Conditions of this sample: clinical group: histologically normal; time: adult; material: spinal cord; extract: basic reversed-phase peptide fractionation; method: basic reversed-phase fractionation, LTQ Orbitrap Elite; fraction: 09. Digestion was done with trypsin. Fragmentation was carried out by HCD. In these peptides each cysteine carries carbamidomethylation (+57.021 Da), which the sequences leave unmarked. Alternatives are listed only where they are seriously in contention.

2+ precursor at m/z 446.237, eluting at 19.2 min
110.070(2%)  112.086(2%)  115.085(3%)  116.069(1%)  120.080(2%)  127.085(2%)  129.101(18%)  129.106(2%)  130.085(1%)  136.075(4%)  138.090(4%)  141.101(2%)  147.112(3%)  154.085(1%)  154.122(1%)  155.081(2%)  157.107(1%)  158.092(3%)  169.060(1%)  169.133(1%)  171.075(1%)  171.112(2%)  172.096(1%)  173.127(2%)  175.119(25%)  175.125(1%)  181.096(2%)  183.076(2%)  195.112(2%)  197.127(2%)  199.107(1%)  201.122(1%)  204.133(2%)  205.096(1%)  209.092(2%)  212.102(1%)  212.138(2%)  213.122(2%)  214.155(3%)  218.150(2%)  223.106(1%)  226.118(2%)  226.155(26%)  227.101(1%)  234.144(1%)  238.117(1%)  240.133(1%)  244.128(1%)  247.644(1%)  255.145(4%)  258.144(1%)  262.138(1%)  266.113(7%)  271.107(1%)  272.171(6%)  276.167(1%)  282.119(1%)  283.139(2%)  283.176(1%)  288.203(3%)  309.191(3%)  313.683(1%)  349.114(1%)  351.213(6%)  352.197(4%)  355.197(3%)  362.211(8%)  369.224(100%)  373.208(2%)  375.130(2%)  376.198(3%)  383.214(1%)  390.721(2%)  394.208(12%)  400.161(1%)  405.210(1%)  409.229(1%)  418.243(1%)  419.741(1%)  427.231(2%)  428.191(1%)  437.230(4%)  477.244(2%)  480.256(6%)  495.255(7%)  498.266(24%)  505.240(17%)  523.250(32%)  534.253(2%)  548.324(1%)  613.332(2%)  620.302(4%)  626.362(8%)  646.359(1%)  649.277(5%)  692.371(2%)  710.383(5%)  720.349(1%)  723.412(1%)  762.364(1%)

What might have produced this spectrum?
[-17.0265]-QGPKEPPR (0.99)

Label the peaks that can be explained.
y1 at 175.12 | y2 at 272.17 | y3 at 369.22 | y4 at 498.27 | y5 at 626.36 | y5 2+ at 313.68 | y6 at 723.41 | y6 2+ at 362.21 | y7 2+ at 390.72 | b2 at 169.06 | b3 at 266.11 | b4 at 394.21 | b5 at 523.25 | b6 at 620.30 | y1-H2O at 157.11 | y1-NH3 at 158.09 | y2-NH3 at 255.15 | y3-H2O at 351.21 | y3-NH3 at 352.20 | y4-H2O at 480.26 | b4-H2O at 376.20 | b5-H2O at 505.24 | a3 at 238.12 | a5 at 495.26 | prec-H2O 2+ at 437.23 | GP-CO internal at 127.09 | GP internal at 155.08 | PP internal at 195.11 | EP-CO internal at 199.11 | EP-H2O internal at 209.09 | PK internal at 226.16 | EP internal at 227.10 | KE-H2O internal at 240.13 | KE internal at 258.14 | GPK internal at 283.18 | PKE internal at 355.20 | imm(R-NH3) at 112.09

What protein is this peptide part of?
Pre-B-cell leukemia transcription factor-interacting protein 1 (PBXIP1, Q96AQ6), residues 536 to 543.

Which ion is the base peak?
m/z 369.224 is y3: the last 3 residues (PPR), charge 1+.